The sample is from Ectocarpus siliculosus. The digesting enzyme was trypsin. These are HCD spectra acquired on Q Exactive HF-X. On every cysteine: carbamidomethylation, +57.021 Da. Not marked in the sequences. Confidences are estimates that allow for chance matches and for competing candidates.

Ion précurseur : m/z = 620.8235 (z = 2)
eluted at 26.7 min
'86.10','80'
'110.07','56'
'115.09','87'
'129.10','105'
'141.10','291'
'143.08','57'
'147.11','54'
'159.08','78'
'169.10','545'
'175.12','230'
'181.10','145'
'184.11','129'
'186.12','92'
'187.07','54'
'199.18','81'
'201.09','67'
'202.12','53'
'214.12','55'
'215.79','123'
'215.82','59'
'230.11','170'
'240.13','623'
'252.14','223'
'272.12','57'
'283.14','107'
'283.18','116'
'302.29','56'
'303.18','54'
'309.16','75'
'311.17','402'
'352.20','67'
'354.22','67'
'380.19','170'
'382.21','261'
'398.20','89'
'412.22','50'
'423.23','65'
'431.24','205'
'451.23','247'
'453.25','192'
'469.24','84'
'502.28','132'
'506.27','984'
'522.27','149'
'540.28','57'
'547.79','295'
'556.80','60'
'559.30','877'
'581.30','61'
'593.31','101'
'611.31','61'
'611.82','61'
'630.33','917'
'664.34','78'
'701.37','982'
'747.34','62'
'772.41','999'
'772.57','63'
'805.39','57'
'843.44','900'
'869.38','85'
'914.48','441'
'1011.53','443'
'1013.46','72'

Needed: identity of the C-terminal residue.
Arginine [R].

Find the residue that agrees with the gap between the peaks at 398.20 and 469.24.
Difference 71.04, in line with alanine (A) (residue mass 71.04).

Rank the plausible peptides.
AGTPAAAAAGAGAGAR (99%)

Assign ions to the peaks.
y10 772.41 | y13^2+ 506.27 | y9 701.37 | y8 630.33 | y11 843.44 | y7 559.30 | internal PAA 240.13 | internal PA 169.10 | y13 1011.53 | y12 914.48 | internal PAAA 311.17 | y14-H2O^2+ 547.79 | internal PA-CO 141.10 | internal PAAAA 382.21 | b6-H2O 451.23 | y1 175.12 | y5 431.24 | internal PAAAAA 453.25 | b3 230.11 | b5-H2O 380.19 | b7-H2O 522.27 | y6 502.28 | b8-H2O 593.31 | b5 398.20 | internal AA-CO 115.09 | b6 469.24 | b9-H2O 664.34 | internal GT 159.08 | b4-H2O 309.16 | b8 611.31 | precursor-H2O^2+ 611.82 | y14^2+ 556.80 | internal AA 143.08 | b7 540.28 | internal AAA 214.12 | y3 303.18 | a3 202.12